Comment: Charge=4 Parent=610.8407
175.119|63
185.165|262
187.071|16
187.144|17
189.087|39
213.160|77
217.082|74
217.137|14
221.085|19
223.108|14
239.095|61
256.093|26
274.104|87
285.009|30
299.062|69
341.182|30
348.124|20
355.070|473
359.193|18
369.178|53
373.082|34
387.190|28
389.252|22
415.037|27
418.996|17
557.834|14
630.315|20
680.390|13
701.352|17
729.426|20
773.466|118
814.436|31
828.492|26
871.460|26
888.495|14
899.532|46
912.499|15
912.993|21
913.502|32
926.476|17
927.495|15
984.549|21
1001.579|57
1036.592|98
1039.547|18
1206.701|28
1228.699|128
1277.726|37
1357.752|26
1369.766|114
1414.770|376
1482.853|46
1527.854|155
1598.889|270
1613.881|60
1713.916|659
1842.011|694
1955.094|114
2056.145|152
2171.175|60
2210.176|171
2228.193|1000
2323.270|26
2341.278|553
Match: VLGDTIKDALGENILDRVETIR - confident, 99%
Modified residues: none; Precursor error: +0.2 ppm; Intensity explained: 78%; Bond coverage: 19 of 21; From protein: Phosphoenolpyruvate carboxylase (ppc, A0AAW6NL08); Location: 18-39
Fragment ions:
m/z 175.119: y1
m/z 185.165: a2
m/z 187.071: int. DA
m/z 189.087: int. DT-CO
m/z 213.160: b2
m/z 217.082: int. DT
m/z 256.093: int. GDT-H2O
m/z 274.104: int. GDT
m/z 387.190: int. LGDT
m/z 389.252: y3
m/z 557.834: y9(2+)
m/z 773.466: y6
m/z 871.460: y7-NH3
m/z 888.495: y7
m/z 912.499: b17(2+)
m/z 912.993: y16-NH3(2+)
m/z 913.502: b9
m/z 984.549: y8-NH3
m/z 1001.579: y8
m/z 1228.699: y10
m/z 1357.752: y11
m/z 1414.770: y12
m/z 1527.854: y13
m/z 1598.889: y14
m/z 1713.916: y15
m/z 1842.011: y16
m/z 1955.094: y17
m/z 2056.145: y18
m/z 2171.175: y19
m/z 2210.176: y20-H2O
m/z 2228.193: y20
m/z 2323.270: y21-H2O
m/z 2341.278: y21

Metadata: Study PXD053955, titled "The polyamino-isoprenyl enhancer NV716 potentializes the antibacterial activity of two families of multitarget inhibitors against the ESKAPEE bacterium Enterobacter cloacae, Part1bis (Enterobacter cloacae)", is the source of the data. This one is from Enterobacter cloacae. Sample details: strain: ATCC 23355; material: cell lysate; extract: streptavidin enrichment of click-labelled proteins. The protease here was trypsin. Note that the instrument was Q Exactive Plus. Fragments with a clear isotope pattern were recalculated as singly charged ions.